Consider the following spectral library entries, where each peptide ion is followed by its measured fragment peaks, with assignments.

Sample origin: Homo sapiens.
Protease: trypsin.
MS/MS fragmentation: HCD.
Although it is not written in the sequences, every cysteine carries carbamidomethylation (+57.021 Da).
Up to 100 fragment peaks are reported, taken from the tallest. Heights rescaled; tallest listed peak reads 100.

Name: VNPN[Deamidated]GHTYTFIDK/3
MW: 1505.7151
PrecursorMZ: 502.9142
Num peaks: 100
101.071 5
102.055 6
110.072 44 imm H
112.076 5
115.087 4
116.071 4
119.050 4
120.081 100 imm F
127.087 16
129.066 6
129.103 79 y1-H2O
130.065 10
130.087 43 y1-NH3
136.076 83 imm Y
137.104 14
137.117 35
141.103 12
143.082 5
143.118 17
147.113 63 y1
155.082 4
155.127 28
156.076 4
157.133 14
159.092 4
169.097 46
169.134 13
171.113 11
173.129 27
175.120 14
177.103 10
183.113 6
185.129 17
185.165 43
186.124 21 a2
187.108 5
191.118 4
195.075 4
197.092 43 b2-NH3
197.129 13
199.180 27
201.124 42 ID-CO internal
203.121 4
204.134 4
213.087 5 PN[Deamidated] internal
213.160 23
214.119 39 b2
215.139 11
217.135 5
226.119 11
227.176 11
229.118 12 ID internal
237.122 5
242.150 6
244.130 5 y2-H2O
249.123 4 TF internal
249.160 11
262.139 54 y2
375.224 16 y3
387.212 11
407.166 10 PN[Deamidated]GH internal
425.871 6
431.877 18 y11+++
458.536 11
458.871 11
490.201 6
512.761 11 y8++
519.273 4
522.292 11 y4
532.264 5 y9-H2O++
532.765 16
541.269 28 y9++
543.792 6
552.246 14
589.778 16 y10-H2O++
598.785 30 y10++
623.340 13 y5
638.308 15 y11-H2O++
638.803 18 y11-NH3++
640.294 5
647.310 54 y11++
658.354 12
666.357 5
671.365 18
697.365 4
708.328 5
722.349 13
729.394 27
755.330 5
760.412 5
786.403 12 y6
793.393 29
887.458 20 y7
888.449 12
889.436 6
901.383 5
919.386 14
1033.468 5
1147.497 5
1197.553 4
Conf.: very high